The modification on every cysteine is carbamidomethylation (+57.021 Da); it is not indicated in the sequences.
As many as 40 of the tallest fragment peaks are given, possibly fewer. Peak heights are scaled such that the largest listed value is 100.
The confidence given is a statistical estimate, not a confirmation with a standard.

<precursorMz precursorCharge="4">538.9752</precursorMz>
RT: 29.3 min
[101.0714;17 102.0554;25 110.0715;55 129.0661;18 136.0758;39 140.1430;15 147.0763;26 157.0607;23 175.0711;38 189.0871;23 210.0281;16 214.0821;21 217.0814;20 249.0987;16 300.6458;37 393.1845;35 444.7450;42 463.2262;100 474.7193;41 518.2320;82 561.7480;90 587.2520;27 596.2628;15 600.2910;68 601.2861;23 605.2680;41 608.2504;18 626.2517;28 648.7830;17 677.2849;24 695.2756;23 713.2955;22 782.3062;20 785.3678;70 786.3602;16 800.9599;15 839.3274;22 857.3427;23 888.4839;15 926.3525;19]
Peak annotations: 463.2262 = y(5)+ | 561.7480 = y(11)++ | 518.2320 = y(10)++ | 785.3678 = y(8)+ | 600.2910 = y(6)+ | 110.0715 = immonium H | 605.2680 = y(12)++ | 474.7193 = y(9)++ | 136.0758 = immonium Y | 175.0711 = internal SS | 300.6458 = y(6)++ | 393.1845 = y(8)++ | 626.2517 = b(6)+ | 147.0763 = internal SS-CO | 102.0554 = immonium E | 677.2849 = y(14)++ | 157.0607 = internal SS-H2O | 695.2756 = b(7)-H2O+ | 189.0871 = a(2)+ | 857.3427 = b(9)+ | 839.3274 = b(9)-H2O+ | 713.2955 = b(7)+ | 782.3062 = b(8)-H2O+ | 217.0814 = b(2)+ | 926.3525 = b(10)-H2O+ | 608.2504 = b(6)-H2O+ | 648.7830 = y(13)++ | 101.0714 = immonium Q | 596.2628 = y(12)-H2O++
Possible identities: {"SEQHGSSSGSSSSYGQHGSGSR": "high"}
Modified residues: none
Mass error: -3.9 ppm
Matched intensity: 82%
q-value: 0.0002
Taxon: Homo sapiens
Precursor neutral mass: 2151.872 Da
Order taken from the database: S1-E2, Q3-S6, G15-Q16, G18-R22

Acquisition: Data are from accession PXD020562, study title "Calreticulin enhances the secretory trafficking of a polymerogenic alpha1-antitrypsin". Sample from Homo sapiens. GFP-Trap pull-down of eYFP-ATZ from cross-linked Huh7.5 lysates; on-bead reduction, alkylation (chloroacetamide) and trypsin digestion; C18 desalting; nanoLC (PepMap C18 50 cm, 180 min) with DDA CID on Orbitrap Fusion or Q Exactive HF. The sample: strain: Huh7.5; material: hepatoma cells; treatment: transfected with eYFP-ATZ; extract: GFP-Trap pull-down of eYFP-ATZ. The enzyme used for digestion was trypsin. The peptide ions were fragmented by HCD.